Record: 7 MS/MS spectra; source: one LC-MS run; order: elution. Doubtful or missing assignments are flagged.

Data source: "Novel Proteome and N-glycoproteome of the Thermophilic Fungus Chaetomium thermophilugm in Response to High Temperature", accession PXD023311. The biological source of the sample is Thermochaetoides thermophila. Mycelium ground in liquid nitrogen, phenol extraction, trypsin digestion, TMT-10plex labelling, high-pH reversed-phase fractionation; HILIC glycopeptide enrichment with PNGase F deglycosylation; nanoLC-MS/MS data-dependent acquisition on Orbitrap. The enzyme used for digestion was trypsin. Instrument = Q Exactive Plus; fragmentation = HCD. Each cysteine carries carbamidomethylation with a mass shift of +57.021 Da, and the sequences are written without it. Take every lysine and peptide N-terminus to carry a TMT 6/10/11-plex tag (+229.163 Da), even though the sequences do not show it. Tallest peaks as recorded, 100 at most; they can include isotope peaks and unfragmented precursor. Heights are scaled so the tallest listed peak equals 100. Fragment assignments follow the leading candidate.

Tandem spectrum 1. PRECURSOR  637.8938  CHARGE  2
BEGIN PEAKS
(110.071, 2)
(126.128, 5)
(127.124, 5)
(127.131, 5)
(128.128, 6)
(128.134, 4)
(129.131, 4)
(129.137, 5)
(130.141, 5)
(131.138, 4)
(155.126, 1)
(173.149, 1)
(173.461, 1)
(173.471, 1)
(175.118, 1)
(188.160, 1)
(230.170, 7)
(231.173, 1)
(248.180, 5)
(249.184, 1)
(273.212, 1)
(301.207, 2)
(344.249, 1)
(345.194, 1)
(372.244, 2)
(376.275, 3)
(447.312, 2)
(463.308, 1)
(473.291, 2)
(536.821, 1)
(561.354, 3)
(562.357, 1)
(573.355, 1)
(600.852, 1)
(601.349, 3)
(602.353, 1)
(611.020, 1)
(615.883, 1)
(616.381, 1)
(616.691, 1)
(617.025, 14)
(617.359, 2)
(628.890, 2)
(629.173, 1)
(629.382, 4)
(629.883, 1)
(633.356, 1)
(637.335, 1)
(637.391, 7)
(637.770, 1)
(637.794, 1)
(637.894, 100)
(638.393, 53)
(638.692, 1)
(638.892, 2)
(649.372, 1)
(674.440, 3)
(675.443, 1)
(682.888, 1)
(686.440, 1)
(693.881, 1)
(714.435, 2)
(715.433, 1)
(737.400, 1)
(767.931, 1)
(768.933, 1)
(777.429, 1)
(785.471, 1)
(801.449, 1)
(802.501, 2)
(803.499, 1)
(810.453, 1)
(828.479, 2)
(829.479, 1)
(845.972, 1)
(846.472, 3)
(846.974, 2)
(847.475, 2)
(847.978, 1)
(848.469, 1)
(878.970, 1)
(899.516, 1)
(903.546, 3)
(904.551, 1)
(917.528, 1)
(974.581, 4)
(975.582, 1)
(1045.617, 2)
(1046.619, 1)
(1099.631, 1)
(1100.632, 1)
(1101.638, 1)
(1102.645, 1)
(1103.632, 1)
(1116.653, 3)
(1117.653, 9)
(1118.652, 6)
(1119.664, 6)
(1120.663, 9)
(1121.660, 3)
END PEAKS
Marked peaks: y1 +K 376.275, y2 +A 447.312, y3 +N 561.354, y4 +I 674.440, y5 +Q 802.501, y6 +T 903.546, y7 +A 974.581, b1 +A 301.207, b2 +A 372.244, b3 +T 473.291, b4 +Q 601.349, b5 +I 714.435, b6 +N 828.479, b7 +A 899.516, y5-NH3 785.471, a1 273.212, a2 344.249, a4 573.355, a5 686.440, prec-H2O^2 628.890, prec-NH3^2 629.382, prec^2 637.894, tag ion 230.170, reporter 126.128, reporter 127.124, reporter 127.131, reporter 128.128, reporter 128.134, reporter 129.131, reporter 129.137, reporter 130.141, reporter 131.138, tag ion iso1 231.173, y3 iso1 562.357, b4 iso1 602.353, prec-NH3^2 iso1 629.883, prec^2 iso1 638.393, prec^2 iso2 638.892, y4 iso1 675.443, b5 iso1 715.433, y5 iso1 803.499, b6 iso1 829.479, y6 iso1 904.551, y7 iso1 975.582
Candidate: AATQINAK
ID confidence: 0.99
Calculated mass: 1273.7760 Da
Intensity explained: 72%

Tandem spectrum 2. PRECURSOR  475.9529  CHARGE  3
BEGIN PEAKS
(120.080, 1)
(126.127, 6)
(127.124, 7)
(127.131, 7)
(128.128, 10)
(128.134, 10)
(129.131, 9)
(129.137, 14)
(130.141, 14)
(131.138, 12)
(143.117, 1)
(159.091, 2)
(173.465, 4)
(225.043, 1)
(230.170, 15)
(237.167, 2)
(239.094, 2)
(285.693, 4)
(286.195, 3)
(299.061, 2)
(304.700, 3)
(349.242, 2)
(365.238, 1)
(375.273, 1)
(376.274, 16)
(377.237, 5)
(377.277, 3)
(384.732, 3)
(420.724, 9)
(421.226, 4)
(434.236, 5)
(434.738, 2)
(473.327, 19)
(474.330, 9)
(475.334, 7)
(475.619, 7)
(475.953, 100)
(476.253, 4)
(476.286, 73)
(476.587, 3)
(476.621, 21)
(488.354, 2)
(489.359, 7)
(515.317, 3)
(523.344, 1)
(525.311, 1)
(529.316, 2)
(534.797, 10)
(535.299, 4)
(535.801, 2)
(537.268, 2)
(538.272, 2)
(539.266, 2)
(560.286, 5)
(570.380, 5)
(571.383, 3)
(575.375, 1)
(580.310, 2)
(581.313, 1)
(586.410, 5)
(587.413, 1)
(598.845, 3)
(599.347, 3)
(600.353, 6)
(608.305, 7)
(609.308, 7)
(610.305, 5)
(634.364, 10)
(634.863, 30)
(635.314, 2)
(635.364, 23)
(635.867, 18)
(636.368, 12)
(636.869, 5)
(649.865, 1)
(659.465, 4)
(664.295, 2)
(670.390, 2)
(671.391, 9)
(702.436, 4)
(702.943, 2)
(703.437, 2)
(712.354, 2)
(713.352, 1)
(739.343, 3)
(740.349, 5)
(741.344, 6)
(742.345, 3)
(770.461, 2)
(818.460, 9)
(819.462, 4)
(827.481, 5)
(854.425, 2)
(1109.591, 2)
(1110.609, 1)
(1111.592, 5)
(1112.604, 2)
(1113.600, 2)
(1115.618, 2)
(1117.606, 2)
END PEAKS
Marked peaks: y1 +K 376.274, y2 +P 473.327, y2^2 237.167, y3 +L 586.410, y7^2 525.311, b1 +F 377.237, b3 +VV 575.375, a1 349.242, prec^3 475.953, immonium F 120.080, tag ion 230.170, reporter 126.127, reporter 127.124, reporter 127.131, reporter 128.128, reporter 128.134, reporter 129.131, reporter 129.137, reporter 130.141, reporter 131.138, y1 iso1 377.277, y2 iso1 474.330, prec^3 iso1 476.286, prec^3 iso2 476.621, y3 iso1 587.413
Candidate: FVVQDLPK + a sodium ion in place of a proton (+21.982 Da) (site open)
ID confidence: 0.90

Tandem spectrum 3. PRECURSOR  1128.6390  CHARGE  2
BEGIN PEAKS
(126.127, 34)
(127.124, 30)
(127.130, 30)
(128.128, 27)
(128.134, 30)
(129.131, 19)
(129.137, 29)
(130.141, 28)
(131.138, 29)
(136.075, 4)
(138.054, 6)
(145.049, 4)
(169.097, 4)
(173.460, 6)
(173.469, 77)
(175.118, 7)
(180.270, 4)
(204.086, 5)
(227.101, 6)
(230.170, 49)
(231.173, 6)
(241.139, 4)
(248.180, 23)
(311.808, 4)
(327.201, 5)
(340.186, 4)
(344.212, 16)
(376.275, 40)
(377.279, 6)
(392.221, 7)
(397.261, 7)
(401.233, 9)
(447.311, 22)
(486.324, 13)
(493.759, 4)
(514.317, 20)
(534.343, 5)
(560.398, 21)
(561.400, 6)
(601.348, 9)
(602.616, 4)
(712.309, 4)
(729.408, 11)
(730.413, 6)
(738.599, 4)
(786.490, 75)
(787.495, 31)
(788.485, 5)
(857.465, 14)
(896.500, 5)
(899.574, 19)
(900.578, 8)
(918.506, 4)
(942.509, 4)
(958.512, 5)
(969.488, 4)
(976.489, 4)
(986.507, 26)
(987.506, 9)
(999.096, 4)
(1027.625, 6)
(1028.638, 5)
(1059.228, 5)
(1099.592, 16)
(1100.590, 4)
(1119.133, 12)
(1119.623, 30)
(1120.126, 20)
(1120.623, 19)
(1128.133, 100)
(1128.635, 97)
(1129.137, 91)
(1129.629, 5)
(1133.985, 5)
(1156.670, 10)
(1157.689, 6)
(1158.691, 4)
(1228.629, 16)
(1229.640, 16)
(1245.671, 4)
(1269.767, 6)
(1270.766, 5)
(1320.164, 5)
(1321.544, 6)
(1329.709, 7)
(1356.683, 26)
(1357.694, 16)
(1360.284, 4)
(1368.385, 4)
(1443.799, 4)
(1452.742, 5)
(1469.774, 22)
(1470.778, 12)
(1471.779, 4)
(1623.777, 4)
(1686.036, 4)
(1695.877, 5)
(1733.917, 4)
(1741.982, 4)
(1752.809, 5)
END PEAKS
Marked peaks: y1 +K 376.275, y2 +A 447.311, y3 +I 560.398, y5 +PE 786.490, y6 +L 899.574, y7 +Q 1027.625, y8 +E 1156.670, y9 +L 1269.767, b1 +N 344.212, b2 +G 401.233, b3 +I 514.317, b4 +S 601.348, b5 +Q 729.408, b6 +Q 857.465, b7 +E 986.507, b8 +L 1099.592, b9 +E 1228.629, b10 +Q 1356.683, b11 +L 1469.774, b13 +PE 1695.877, b7-NH3 969.488, b11-NH3 1452.742, a3 486.324, a7 958.512, prec-H2O^2 1119.133, prec-NH3^2 1119.623, prec^2 1128.133, internal PE 227.101, internal LPE 340.186, tag ion 230.170, reporter 126.127, reporter 127.124, reporter 127.130, reporter 128.128, reporter 128.134, reporter 129.131, reporter 129.137, reporter 130.141, reporter 131.138, tag ion iso1 231.173, y1 iso1 377.279, y3 iso1 561.400, b5 iso1 730.413, y5 iso1 787.495, y6 iso1 900.578, b7 iso1 987.506, y7 iso1 1028.638, b8 iso1 1100.590, prec-NH3^2 iso1 1120.126, prec-NH3^2 iso2 1120.623, prec^2 iso1 1128.635, prec^2 iso2 1129.137, prec^2 iso3 1129.629, b9 iso1 1229.640, y9 iso1 1270.766, b10 iso1 1357.694, b11 iso1 1470.778, b11 iso2 1471.779
Candidate: NGISQQELEQLPEIAK isolated at M+1
ID confidence: 0.99
Calculated mass: 2254.2575 Da
Intensity explained: 81%

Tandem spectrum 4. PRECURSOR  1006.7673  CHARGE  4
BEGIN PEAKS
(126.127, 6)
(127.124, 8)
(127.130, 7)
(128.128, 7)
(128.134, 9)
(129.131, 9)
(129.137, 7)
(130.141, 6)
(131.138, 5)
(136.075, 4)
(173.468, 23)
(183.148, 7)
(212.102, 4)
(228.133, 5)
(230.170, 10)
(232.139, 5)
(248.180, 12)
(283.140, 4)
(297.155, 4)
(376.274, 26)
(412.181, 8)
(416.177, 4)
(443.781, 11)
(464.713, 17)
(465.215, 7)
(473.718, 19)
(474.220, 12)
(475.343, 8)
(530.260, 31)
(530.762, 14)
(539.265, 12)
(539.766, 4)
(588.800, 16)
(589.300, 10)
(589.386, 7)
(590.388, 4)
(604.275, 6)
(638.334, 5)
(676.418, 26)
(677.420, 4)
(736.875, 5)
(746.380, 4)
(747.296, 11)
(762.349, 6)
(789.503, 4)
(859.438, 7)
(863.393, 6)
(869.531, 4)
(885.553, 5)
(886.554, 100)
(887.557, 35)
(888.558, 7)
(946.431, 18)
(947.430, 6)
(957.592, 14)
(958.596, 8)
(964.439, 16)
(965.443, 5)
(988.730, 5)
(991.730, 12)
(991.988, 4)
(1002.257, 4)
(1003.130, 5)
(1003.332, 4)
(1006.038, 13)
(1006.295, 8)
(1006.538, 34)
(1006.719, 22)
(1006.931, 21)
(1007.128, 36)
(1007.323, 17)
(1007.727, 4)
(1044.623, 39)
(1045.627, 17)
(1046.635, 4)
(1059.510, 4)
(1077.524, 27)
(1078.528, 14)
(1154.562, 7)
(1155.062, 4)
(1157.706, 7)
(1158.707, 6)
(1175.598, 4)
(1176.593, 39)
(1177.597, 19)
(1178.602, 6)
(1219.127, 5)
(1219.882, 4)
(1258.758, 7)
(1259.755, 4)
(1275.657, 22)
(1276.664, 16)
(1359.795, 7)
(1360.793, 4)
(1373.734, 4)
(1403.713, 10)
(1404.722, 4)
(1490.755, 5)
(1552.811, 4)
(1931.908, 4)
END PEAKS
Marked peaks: y1 +K 376.274, y2 +V 475.343, y3 +N 589.386, y4 +S 676.418, y5 +I 789.503, y6 +P 886.554, y6^2 443.781, y7 +A 957.592, y8 +S 1044.623, y9 +I 1157.706, y10 +T 1258.758, y11 +T 1359.795, b4 604.275, b6 +GT 762.349, b7 +T 863.393, b8 +T 964.439, b9 +L 1077.524, b10 +V 1176.593, b11 +V 1275.657, b12 +Q 1403.713, b13 +S 1490.755, y6-NH3 869.531, b8-H2O 946.431, b9-H2O 1059.510, prec-NH3^4 1002.257, internal NP 212.102, internal VQ 228.133, internal PNA 283.140, internal AENP 412.181, internal QSAE 416.177, immonium Y 136.075, tag ion 230.170, reporter 126.127, reporter 127.124, reporter 127.130, reporter 128.128, reporter 128.134, reporter 129.131, reporter 129.137, reporter 130.141, reporter 131.138, y3 iso1 590.388, y4 iso1 677.420, y6 iso1 887.557, y6 iso2 888.558, b8-H2O iso1 947.430, y7 iso1 958.596, b8 iso1 965.443, y8 iso1 1045.627, y8 iso2 1046.635, b9 iso1 1078.528, y9 iso1 1158.707, b10 iso1 1177.597, b10 iso2 1178.602, y10 iso1 1259.755, b11 iso1 1276.664, y11 iso1 1360.793, b12 iso1 1404.722
Candidate: SGDN[+0.9840]GTTTLVVQSAENPNAEGYDITTISAPISNVK isolated at M+1
ID confidence: 0.90
Calculated mass: 4022.0374 Da
Intensity explained: 60%

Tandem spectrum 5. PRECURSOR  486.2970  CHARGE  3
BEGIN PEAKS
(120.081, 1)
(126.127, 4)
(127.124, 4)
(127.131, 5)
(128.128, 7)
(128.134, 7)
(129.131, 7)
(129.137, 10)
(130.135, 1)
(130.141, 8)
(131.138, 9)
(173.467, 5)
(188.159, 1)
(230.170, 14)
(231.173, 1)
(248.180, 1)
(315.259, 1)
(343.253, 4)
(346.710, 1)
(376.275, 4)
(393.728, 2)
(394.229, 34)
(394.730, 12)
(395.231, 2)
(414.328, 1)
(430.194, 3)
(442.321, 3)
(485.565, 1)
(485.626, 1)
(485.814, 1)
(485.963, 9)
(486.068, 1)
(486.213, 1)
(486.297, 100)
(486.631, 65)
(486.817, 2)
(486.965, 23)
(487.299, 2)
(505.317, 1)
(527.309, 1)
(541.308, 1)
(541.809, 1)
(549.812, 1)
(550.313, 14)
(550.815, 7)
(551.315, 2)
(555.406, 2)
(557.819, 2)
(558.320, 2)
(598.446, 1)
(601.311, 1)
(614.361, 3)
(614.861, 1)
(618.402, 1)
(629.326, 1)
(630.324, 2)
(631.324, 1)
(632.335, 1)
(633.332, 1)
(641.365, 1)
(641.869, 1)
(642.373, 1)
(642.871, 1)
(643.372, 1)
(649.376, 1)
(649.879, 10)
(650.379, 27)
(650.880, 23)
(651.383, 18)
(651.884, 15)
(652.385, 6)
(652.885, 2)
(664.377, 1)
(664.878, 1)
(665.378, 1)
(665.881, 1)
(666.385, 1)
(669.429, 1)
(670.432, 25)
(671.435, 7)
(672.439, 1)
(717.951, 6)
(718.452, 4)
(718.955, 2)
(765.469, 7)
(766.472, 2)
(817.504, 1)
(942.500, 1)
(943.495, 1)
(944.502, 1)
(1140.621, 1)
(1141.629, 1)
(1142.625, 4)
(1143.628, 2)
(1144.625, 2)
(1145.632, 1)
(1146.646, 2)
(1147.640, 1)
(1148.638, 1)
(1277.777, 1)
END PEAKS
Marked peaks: y1 +K 376.275, y4^2 +FLE[+21.9819] 394.229, y7^2 +VLD 557.819, b1 +L 343.253, b2 +V 442.321, b3 +L 555.406, b4 +D 670.432, b5 +F 817.504, a1 315.259, a2 414.328, prec^3 486.297, immonium F 120.081, tag ion 230.170, reporter 126.127, reporter 127.124, reporter 127.131, reporter 128.128, reporter 128.134, reporter 129.131, reporter 129.137, reporter 130.135, reporter 130.141, reporter 131.138, tag ion iso1 231.173, y4^2 iso1 394.730, y4^2 iso2 395.231, prec^3 iso1 486.631, prec^3 iso2 486.965, prec^3 iso3 487.299, y7^2 iso1 558.320, b4 iso1 671.435, b4 iso2 672.439
Candidate: LVLDFLEK plus a sodium ion in place of a proton (+21.982 Da), site not determined
ID confidence: 0.90

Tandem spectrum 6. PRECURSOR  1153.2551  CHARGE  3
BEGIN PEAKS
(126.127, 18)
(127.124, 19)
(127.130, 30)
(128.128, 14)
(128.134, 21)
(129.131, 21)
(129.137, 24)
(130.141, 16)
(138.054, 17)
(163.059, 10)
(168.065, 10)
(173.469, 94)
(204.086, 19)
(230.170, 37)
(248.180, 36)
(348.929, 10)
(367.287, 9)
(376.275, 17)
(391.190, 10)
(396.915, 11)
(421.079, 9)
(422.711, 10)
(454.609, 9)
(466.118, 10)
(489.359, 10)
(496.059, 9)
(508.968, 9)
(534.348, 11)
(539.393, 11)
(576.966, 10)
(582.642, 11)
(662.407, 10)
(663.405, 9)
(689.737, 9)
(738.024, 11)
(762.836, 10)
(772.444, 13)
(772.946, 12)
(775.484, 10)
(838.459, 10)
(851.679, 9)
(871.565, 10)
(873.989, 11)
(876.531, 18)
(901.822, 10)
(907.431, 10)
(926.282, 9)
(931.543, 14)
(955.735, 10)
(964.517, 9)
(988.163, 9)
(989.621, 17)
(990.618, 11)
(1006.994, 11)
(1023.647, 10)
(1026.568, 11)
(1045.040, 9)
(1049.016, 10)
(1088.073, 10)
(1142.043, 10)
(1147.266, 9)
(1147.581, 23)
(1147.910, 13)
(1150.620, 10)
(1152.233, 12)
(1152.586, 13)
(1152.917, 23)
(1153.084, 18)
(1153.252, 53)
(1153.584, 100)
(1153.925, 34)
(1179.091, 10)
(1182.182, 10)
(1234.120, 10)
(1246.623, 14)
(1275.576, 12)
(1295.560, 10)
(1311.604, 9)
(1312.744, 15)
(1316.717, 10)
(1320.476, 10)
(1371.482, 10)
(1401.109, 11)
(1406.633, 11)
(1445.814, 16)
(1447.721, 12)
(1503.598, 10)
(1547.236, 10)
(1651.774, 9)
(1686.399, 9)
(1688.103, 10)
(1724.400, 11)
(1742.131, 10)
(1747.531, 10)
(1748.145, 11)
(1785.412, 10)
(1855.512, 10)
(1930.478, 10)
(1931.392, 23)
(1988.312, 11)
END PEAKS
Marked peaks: y1 +K 376.275, y3 +AS 534.348, y4 +Q 662.407, y5 +I 775.484, y6 +T 876.531, y7 +L 989.621, y9 +HW 1312.744, b10 1246.623, b11 +C 1406.633, prec-NH3^3 1147.266, prec^3 1152.917, tag ion 230.170, reporter 126.127, reporter 127.124, reporter 127.130, reporter 128.128, reporter 128.134, reporter 129.131, reporter 129.137, reporter 130.141, y4 iso1 663.405, y7 iso1 990.618, prec^3 iso1 1153.252, prec^3 iso2 1153.584, prec^3 iso3 1153.925
Candidate: AGSNQESTELCPGWGEVLHWLTIQASK isolated at M+1
ID confidence: 0.90
Calculated mass: 3455.7549 Da
Intensity explained: 38%

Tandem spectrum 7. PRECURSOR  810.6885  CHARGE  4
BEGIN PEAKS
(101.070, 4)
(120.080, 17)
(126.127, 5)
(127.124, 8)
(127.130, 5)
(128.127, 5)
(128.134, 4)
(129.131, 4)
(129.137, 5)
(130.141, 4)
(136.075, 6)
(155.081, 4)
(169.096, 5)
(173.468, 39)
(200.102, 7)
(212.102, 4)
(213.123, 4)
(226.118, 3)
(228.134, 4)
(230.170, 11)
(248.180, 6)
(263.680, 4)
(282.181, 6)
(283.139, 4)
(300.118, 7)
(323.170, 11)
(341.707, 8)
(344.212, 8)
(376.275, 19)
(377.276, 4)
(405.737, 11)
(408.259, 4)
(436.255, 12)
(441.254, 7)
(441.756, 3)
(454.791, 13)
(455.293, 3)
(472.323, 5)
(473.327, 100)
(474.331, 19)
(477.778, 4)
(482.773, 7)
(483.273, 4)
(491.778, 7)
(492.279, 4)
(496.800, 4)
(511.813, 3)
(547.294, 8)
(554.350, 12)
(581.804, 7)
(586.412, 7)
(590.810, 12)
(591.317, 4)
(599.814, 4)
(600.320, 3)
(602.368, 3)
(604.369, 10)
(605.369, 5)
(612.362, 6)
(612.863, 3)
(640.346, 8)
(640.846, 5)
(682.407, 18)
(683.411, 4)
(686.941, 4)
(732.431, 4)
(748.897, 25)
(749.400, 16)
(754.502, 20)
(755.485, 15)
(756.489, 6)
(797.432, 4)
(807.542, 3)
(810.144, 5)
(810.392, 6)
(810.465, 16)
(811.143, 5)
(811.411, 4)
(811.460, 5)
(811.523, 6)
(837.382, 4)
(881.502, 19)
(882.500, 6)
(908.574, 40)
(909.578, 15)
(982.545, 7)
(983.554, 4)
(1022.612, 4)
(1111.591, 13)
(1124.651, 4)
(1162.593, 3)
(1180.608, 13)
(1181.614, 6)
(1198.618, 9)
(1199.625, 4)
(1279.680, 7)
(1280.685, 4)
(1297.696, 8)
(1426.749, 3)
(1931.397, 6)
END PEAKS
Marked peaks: y1 +K 376.275, y2 +P 473.327, y3 +M 604.369, y4 +Q 732.431, b5 755.485, b9 1124.651, internal AAG 200.102, internal DPS 300.118, immonium Q 101.070, immonium F 120.080, tag ion 230.170, reporter 126.127, reporter 127.124, reporter 127.130, reporter 128.127, reporter 128.134, reporter 129.131, reporter 129.137, reporter 130.141, y1 iso1 377.276, y2 iso1 474.331, y3 iso1 605.369, b5 iso1 756.489
Candidate: ILALDPSANVIAAGDFNEFAFVQMPK isolated at M+3
ID confidence: 0.30
Lower-ranked matches: ILALDPSANVIAAGDFNEFAFVQPMK isolated at M+3 [0.25]; ILALDPSANVIAAGDFN[+0.9840]EFAFVQPMK isolated at M+2 [0.20]